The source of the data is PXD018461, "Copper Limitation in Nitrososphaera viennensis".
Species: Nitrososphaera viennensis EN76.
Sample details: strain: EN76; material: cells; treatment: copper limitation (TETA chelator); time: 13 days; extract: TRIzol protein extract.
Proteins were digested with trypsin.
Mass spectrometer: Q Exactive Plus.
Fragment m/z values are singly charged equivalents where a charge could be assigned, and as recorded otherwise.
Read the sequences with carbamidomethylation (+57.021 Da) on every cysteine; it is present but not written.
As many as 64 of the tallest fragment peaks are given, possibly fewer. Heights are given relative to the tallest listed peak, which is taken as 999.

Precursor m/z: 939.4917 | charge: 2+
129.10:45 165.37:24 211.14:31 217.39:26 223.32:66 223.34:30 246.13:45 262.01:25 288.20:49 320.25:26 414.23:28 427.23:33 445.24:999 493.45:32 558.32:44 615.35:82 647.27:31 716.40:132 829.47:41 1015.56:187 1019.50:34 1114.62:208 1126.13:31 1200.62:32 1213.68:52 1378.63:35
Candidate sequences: {"STNSQFVVWLTGLPGSGK": 0.90}
PTMs: none
Chemical formula: C85H132N22O26
Bonds covered: 8 of 17
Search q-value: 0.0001
Organism: Nitrososphaera viennensis
Observed mass: 1876.969 Da
Matched peaks: 445.24: y5, 1114.62: y11, 1015.56: y10, 716.40: y8, 615.35: y7, 1213.68: y12, 129.10: y1-H2O, 558.32: y6, 829.47: y9, 427.23: y5-H2O, 647.27: b6-H2O, 211.14: int LP